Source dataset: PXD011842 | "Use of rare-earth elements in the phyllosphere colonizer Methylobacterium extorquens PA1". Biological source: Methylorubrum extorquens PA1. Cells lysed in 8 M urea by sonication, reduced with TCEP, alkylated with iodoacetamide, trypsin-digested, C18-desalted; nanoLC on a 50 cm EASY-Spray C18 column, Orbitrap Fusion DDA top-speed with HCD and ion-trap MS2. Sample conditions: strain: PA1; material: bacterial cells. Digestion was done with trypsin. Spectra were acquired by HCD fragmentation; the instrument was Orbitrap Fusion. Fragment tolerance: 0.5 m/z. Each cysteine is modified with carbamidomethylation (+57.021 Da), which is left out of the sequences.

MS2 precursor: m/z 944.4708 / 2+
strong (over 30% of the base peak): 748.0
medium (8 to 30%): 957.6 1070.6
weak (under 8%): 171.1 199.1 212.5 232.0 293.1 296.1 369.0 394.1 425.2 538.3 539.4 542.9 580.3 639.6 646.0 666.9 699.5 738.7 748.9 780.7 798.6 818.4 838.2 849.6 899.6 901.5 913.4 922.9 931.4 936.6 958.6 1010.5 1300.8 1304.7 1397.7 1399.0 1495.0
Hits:
* YETPPTELPITEAEAAR, 0.90
Formula: C83H130N20O30
Calculated mass: 1886.9262 Da
Mass error: +0.5 ppm
Backbone bonds with an ion: 5 of 16
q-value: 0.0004
Source protein: Sulfite reductase [NADPH] hemoprotein beta-component (cysI, A9W4X6)
Protein positions: 25-41
Taxon: Methylorubrum extorquens
Annotated peaks: b2 (293.1) | b3 (394.1) | y13^2 (699.5) | y14^2 (748.0) | y15^2 (798.6) | b7 (818.4) | b8-H2O (913.4) | b8 (931.4) | y9 (957.6) | y9+i (958.6) | b9-H2O (1010.5) | y10 (1070.6) | y13 (1397.7)